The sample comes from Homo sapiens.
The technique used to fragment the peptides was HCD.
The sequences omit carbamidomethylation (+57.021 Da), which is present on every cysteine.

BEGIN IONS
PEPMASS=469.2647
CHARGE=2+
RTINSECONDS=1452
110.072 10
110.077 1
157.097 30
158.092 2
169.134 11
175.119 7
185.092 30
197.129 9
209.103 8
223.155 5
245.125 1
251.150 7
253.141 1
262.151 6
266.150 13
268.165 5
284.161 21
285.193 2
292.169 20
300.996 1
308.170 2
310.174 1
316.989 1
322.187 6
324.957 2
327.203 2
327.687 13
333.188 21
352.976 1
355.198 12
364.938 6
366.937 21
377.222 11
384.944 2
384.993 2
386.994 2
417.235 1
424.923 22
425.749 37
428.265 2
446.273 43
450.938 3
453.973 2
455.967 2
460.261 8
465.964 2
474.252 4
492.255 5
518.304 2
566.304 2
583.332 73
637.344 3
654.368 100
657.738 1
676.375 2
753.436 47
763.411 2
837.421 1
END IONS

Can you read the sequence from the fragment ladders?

With a charge of 2+, the precursor at m/z 469.2647 amounts to 936.515 Da as a neutral molecule.

Reading from the C-terminal end, the y series starts at water plus a proton (19.018):
y1 175.119: +156.101 = R
y2 262.151: +87.032 = S
y3 333.188: +71.037 = A
y4 446.273: +113.085 = L/I
y5 583.332: +137.059 = H
y6 654.368: +71.036 = A
y7 753.436: +99.068 = V
From the final y ion to the whole peptide (MH+): 184.09 = perhaps P + S (order unknown)

From a start of one proton (1.007), the b ions read from the N-terminal end:
b2 185.092: +184.085 = perhaps P + S (order unknown)
b3 284.161: +99.069 = V
b4 355.198: +71.037 = A
b5 492.255: +137.057 = H
b7 676.375: +184.120 = perhaps A + L/I (order unknown)
b8 763.411: +87.036 = S
Gap from the last b ion to MH+ - H2O: 156.10 = R

That gives <gap 184.085>VAHLASR; these steps do not settle the rest. Each L may be isoleucine.

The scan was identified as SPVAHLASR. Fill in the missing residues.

SP accounts for the 184.085 gap (calc. 184.085).
Peptide mass: 936.514 Da (calculated).

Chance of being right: 99%
Ions assigned:
- 110.072: H immonium
- 157.097: a2
- 158.092: y1-NH3
- 169.134: internal-PV-CO
- 175.119: y1
- 185.092: b2
- 197.129: internal-PV
- 209.103: internal-AH
- 223.155: internal-HL-CO
- 245.125: y2-NH3
- 251.150: internal-HL
- 262.151: y2
- 266.150: b3-H2O
- 268.165: internal-PVA
- 284.161: b3
- 292.169: y5++
- 308.170: internal-VAH
- 322.187: internal-AHL
- 327.203: a4
- 327.687: y6++
- 333.188: y3
- 355.198: b4
- 377.222: y7++
- 417.235: y8-NH3++
- 425.749: y8++
- 428.265: y4-H2O
- 446.273: y4
- 460.261: precursor-H2O++
- 492.255: b5
- 566.304: y5-NH3
- 583.332: y5
- 637.344: y6-NH3
- 654.368: y6
- 676.375: b7
- 753.436: y7
- 763.411: b8